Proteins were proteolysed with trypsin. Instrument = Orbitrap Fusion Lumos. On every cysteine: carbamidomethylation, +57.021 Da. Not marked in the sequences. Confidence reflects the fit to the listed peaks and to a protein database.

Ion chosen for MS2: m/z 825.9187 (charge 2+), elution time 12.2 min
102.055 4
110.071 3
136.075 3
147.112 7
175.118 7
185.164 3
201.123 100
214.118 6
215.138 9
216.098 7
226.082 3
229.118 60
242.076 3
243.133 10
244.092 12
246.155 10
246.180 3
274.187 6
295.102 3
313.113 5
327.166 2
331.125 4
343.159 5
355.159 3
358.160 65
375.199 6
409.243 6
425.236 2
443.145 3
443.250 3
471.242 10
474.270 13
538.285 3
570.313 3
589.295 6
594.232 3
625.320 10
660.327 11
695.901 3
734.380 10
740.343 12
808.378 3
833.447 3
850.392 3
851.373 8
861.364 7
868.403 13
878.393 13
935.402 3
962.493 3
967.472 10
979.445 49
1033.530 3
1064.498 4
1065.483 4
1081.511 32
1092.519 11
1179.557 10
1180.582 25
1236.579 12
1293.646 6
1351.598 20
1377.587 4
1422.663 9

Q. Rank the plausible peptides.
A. DIEIVNVQDSEYVK (confidence 0.99)

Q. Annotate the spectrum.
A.
102.055 imm(E)
136.075 imm(Y)
147.112 y1
201.123 a2
214.118 int VN
215.138 int IE-CO
229.118 b2
243.133 int IE
246.180 y2
313.113 int QDS-H2O
331.125 int QDS
358.160 b3
409.243 y3
443.250 a4
471.242 b4
538.285 y4
570.313 b5
625.320 y5
740.343 y6
850.392 y7-H2O
851.373 y7-NH3
868.403 y7
967.472 y8
1064.498 y9-NH3
1081.511 y9
1180.582 y10
Likely interfering peptide: NEVTLEFHQNDDAEVSLMEVR (3+, m/z 825.72): y1 175.118, b2 244.092, y2 274.187, b3 343.159, y6 734.380, y7 833.447, y8 962.493, y9 1033.530